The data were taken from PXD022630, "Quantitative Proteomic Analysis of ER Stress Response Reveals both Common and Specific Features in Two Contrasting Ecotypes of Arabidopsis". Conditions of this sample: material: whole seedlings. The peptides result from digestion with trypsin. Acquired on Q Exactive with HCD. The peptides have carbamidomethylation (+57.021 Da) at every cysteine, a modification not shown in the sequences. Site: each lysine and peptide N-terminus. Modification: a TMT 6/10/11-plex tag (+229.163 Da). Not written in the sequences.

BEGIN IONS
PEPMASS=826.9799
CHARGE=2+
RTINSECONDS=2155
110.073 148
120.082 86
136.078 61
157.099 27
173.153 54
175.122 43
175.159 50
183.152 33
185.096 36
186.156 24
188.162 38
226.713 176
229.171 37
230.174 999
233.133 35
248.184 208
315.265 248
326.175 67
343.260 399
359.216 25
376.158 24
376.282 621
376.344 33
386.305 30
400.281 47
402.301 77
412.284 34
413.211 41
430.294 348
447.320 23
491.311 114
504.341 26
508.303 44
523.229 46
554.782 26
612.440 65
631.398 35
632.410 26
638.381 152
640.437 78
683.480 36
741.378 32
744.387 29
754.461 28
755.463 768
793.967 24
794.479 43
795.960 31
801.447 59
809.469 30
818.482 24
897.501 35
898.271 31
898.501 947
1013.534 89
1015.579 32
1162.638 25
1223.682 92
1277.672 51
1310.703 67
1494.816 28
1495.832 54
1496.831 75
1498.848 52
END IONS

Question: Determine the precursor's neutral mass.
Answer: The expression (m/z − 1.00728) × 2 evaluates to 1651.945 Da.

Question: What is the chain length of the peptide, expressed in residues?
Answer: Number of residues: 10.

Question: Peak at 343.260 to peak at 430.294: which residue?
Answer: With a residue mass of 87.032, serine (S) matches the gap of 87.034.

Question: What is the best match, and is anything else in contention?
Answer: {"LSPIDPYFDK": "99%"}

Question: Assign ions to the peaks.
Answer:
230.17 → intact tag
898.50 → y5
755.46 → b5
376.28 → y1
343.26 → b1
430.29 → b2
315.27 → a1
638.38 → y3
491.31 → y2
1223.68 → y8
1013.53 → y6
120.08 → imm F
640.44 → b4
402.30 → a2
326.18 → int. PID
1310.70 → y9
612.44 → a4
136.08 → imm Y
801.45 → y4
1277.67 → b9
523.23 → int. DPYF
413.21 → int. SPID
185.10 → int. SP
412.28 → b2-H2O
1015.58 → b7
157.10 → int. SP-CO
376.16 → int. DPY

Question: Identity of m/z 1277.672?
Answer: The signal at m/z 1277.672 corresponds to b9, namely the first 9 residues (LSPIDPYFD), charge 1+.

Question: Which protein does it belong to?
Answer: UDP-arabinopyranose mutase 1 (RGP1, Q9SRT9), residues 327 to 336.

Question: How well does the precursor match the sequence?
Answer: The mass error is +13.6 ppm, as the calculated m/z is 826.9686.

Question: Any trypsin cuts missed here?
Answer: No.